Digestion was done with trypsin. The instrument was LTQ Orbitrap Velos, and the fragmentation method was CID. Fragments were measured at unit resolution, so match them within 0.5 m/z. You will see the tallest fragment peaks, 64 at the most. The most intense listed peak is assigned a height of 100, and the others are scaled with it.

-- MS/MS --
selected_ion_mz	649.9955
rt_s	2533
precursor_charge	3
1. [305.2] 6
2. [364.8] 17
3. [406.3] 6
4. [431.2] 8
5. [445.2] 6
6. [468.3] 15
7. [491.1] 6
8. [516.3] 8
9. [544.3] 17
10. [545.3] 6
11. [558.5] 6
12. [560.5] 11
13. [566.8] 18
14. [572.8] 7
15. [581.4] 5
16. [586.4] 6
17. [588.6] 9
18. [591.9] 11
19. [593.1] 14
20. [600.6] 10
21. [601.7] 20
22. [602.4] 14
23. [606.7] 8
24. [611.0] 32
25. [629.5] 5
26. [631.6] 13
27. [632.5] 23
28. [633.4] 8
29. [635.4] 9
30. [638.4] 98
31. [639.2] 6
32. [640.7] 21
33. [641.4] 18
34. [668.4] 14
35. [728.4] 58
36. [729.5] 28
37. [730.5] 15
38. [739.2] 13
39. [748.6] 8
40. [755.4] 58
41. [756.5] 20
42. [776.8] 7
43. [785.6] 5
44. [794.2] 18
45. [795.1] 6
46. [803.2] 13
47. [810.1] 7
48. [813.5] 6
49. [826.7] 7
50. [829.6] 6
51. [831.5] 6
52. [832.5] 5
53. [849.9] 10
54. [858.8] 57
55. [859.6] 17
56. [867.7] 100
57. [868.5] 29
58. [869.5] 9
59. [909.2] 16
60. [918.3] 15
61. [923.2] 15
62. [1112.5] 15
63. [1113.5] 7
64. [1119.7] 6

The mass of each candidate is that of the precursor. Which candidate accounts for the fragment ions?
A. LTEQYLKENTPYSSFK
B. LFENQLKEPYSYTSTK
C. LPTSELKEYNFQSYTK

Choice A (LTEQYLKENTPYSSFK).

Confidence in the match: confident, 99%
Ions assigned:
m/z 468.3: y4
m/z 728.4: y6
m/z 364.8: y6^2+
m/z 829.6: y7
m/z 739.2: y12^2+
m/z 803.2: y13^2+
m/z 867.7: y14^2+
m/z 918.3: y15^2+
m/z 635.4: b5
m/z 748.6: b6
m/z 1119.7: b9
m/z 560.5: b9^2+
m/z 611.0: b10^2+
m/z 729.5: y6 isotope